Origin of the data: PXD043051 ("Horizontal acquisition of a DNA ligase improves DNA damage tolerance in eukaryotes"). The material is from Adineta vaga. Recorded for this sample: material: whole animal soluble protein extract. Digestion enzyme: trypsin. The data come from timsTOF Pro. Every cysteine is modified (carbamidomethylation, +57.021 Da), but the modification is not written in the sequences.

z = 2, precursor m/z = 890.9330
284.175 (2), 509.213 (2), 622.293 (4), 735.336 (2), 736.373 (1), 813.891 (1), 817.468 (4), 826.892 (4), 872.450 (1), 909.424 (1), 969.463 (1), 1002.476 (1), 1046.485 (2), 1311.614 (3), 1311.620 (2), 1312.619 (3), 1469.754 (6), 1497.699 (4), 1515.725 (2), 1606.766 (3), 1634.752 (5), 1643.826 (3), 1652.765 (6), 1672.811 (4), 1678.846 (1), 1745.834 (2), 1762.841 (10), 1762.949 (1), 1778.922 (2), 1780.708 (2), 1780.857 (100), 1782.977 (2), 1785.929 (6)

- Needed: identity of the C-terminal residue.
  It is lysine (K).

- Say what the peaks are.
  y2 284.175; b4 509.213; b5 622.293; y12-NH3++ 813.891; b7 872.450; y6 909.424; y7 1046.485; b10 1311.614; b10 M+1 1312.619; b11 1497.699; y11 1515.725; a12 1606.766; b12 1634.752; y12 1643.826; prec 1780.857

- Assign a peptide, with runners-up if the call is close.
  HQNEIIHEYFWHK (confident, 99%)

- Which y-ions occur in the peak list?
  y2, y6, y7, y11 and y12.

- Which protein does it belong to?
  Pyruvate decarboxylase (EDS130_LOCUS2196, A0A814FSA0, Adineta ricciae), residues 364 to 376.

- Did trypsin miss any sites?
  None present.